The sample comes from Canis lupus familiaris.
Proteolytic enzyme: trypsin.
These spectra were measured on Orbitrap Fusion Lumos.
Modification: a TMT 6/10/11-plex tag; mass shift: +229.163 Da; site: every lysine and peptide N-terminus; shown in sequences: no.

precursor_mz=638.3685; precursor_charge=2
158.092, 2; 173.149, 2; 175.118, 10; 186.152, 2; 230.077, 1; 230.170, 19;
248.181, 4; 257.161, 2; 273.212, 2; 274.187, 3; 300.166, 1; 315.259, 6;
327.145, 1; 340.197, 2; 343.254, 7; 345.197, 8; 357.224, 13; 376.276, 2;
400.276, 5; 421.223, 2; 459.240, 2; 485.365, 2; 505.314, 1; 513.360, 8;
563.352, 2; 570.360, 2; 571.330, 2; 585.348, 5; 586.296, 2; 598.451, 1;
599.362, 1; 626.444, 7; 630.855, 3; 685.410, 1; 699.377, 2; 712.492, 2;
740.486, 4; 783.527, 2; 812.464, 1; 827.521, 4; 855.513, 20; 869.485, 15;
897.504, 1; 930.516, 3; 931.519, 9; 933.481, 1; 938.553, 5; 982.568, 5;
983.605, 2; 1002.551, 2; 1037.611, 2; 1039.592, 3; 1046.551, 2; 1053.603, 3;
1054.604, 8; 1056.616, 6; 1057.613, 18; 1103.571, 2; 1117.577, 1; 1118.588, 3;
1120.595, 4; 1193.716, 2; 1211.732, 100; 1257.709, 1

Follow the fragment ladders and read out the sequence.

Precursor (2+) at m/z 638.3685: neutral mass 1274.722 Da.

In the y series, reading runs from the C-terminus and begins at water plus a proton (19.018):
y1 175.118: +156.100 = R
y2 274.187: +99.069 = V
y3 421.223: +147.036 = M(+15.99)
y 933.481: +512.258 = residues not identified by this step
Whole peptide (MH+) minus the last y ion: 342.25 = L/I with the terminal +229.16

b series, read from the N-terminus, starting from a proton (1.007):
b1 343.254: +342.247 = L/I with the terminal +229.16
b2 400.276: +57.022 = G
b3 513.360: +113.084 = L/I
b4 626.444: +113.084 = L/I
b5 740.486: +114.042 = N
b6 855.513: +115.027 = D
b7 1002.551: +147.038 = M(+15.99)
Final b -> MH+ less water: 255.17 = a mass that would fit R + V

This spectrum was matched to IGLINDM(ox)VR, which has a computed mass of 1274.722 Da. Telling L from I takes more than these masses.

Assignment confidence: high
Labelled peaks: b6 at 855.513; tag ion at 230.170; y8-CH4SO at 869.485; y3-CH4SO at 357.224; y1 at 175.118; b3 at 513.360; b4 at 626.444; b1 at 343.254; a1 at 315.259; b2 at 400.276; b7-CH4SO at 938.553; a6 at 827.521; b5 at 740.486; y2 at 274.187; y3 at 421.223; a3 at 485.365; y1-NH3 at 158.092; b7 at 1002.551; y6-CH4SO at 699.377; y5-CH4SO at 586.296; a5 at 712.492; y2-NH3 at 257.161; y8 at 933.481; y7-CH4SO at 812.464; a4 at 598.451